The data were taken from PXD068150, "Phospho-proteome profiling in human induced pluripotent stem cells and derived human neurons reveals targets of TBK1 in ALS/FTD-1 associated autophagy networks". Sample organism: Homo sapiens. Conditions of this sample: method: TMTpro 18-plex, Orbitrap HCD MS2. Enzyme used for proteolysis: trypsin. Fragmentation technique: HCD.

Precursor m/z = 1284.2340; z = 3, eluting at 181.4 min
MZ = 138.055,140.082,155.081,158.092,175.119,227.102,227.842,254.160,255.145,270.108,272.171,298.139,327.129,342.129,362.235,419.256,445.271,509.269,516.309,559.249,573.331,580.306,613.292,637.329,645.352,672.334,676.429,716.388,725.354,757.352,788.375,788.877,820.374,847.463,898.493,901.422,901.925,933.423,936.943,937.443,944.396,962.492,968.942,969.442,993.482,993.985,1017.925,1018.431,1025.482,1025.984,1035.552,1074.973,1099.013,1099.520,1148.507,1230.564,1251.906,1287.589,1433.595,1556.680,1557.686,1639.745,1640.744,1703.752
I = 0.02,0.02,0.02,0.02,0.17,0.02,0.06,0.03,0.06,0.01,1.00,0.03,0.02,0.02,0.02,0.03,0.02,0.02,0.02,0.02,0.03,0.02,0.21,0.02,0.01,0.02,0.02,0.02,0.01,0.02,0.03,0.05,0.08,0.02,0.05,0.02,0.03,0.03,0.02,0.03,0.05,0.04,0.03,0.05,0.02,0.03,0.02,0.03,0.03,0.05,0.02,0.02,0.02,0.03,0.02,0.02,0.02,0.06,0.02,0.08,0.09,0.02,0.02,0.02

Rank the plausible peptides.
[TMTpro]-GM[Oxidation]AGPLDHGGGGGEGS[Phospho]PEALFPGDGPYLEDPEDPR
Assignment confidence: 0.99
Competing matches: n/a

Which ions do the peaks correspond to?
internal-GP 155.08
y1-NH3+ 158.09
y1+ 175.12
internal-PE 227.10
y2-H2O+ 254.16
y2-NH3+ 255.15
internal-PGD 270.11
y2+ 272.17
internal-PEA 298.14
internal-PGDG 327.13
internal-EDP 342.13
b1+ 362.24
b2-CH4SO+ 445.27
b2+ 509.27
b3-CH4SO+ 516.31
b4-CH4SO+ 573.33
b3+ 580.31
y5+ 613.29
b4+ 637.33
b14++ 757.35
b16-H3PO4++ 820.37
b6+ 847.46
b7-CH4SO+ 898.49
b18-H3PO4++ 933.42
b7+ 962.49
b19-H3PO4++ 968.94
b19-H3PO4++ iso1 969.44
b19++ 1017.93
b19++ iso1 1018.43
b20-H3PO4++ 1025.48
b20-H3PO4++ iso1 1025.98
b8-CH4SO+ 1035.55
b21-H3PO4++ 1099.01
b21-H3PO4++ iso1 1099.52
y10+ 1230.56
y11+ 1287.59
y14+ 1556.68
y14+ iso1 1557.69
b16-H3PO4+ 1639.75
b16-H3PO4+ iso1 1640.74
y15+ 1703.75